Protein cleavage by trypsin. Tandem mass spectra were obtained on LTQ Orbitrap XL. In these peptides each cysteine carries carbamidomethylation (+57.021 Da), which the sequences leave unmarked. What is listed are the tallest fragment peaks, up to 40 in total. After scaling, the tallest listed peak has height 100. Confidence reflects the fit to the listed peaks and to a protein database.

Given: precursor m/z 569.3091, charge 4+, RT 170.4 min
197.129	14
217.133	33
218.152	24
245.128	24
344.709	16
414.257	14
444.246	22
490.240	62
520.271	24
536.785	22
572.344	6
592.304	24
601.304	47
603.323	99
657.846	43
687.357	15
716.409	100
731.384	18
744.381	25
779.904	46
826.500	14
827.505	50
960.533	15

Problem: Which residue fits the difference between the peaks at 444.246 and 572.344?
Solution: Measured gap 128.098 versus residue mass 128.095: a match to lysine (K).

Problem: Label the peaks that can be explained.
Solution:
y2 +AK 218.152
y4 +PE 444.246
y5 +K 572.344
y6 +D 687.357
y7 +G 744.381
y10^2 +AEK 536.785
y11^2 +E 601.304
y12^2 +I 657.846
y13^2 +F 731.384
y14^2 +P 779.904
y14^3 520.271
b5 490.240
b6 +L 603.323
b7 +I 716.409
b9 +PF 960.533
y11-H2O^2 592.304
int(PF-CO) 217.133
int(PF) 245.128

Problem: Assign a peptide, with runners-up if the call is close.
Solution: (pyro)-QAVAHLIPFIEAEKGDKPEAK - 0.99

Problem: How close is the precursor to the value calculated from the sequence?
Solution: Calc. m/z 569.3087, error +0.8 ppm.